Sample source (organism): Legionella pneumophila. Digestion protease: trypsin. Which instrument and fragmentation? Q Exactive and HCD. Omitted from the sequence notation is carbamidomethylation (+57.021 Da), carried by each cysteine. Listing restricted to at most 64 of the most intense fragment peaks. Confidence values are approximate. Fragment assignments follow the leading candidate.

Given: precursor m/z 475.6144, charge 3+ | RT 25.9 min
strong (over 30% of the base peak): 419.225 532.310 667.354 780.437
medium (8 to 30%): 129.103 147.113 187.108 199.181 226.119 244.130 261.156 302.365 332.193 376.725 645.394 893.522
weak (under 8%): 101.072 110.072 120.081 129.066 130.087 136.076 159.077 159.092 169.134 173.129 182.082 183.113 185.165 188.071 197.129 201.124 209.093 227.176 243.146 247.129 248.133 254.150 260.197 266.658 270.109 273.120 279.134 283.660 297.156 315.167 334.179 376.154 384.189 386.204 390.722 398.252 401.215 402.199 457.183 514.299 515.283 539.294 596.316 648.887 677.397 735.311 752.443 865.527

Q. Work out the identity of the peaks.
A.
y1 +K: 147.113
y2 +N: 261.156
y3 +A: 332.193
y4 +S: 419.225
y5 +I: 532.310
y5^2+: 266.658
y6 +I: 645.394
y10^2+: 514.299
y12^2+ +LR: 648.887
y13^2+ +G: 677.397
b2 +AG: 129.066
b4 +LR: 398.252
b7 +PGD: 667.354
b7^2+: 334.179
b8 +I: 780.437
b8^2+: 390.722
b9 +I: 893.522
y1-18: 129.103
y1-17: 130.087
y2-18: 243.146
y2-17: 244.130
y3-17: 315.167
y4-18: 401.215
y4-17: 402.199
y5-17: 515.283
a2: 101.072
a8: 752.443
a9: 865.527
SA internal: 159.077
IS-28 internal: 173.129
IS-18 internal: 183.113
II-28 internal: 199.181
IS internal: 201.124
II internal: 227.176
PGD internal: 270.109
SAN internal: 273.120
ISAN internal: 386.204

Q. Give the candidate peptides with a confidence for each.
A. AGLRPGDIIISANK
Estimated probability: 99%
Alternative assignments: nothing close

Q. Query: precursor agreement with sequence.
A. The deviation from the calculated m/z of 475.6122 is +4.7 ppm.

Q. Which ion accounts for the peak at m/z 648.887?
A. The ion y12^2+ gives the peak at m/z 648.887; it corresponds to the last 12 residues (LRPGDIIISANK), charge 2+.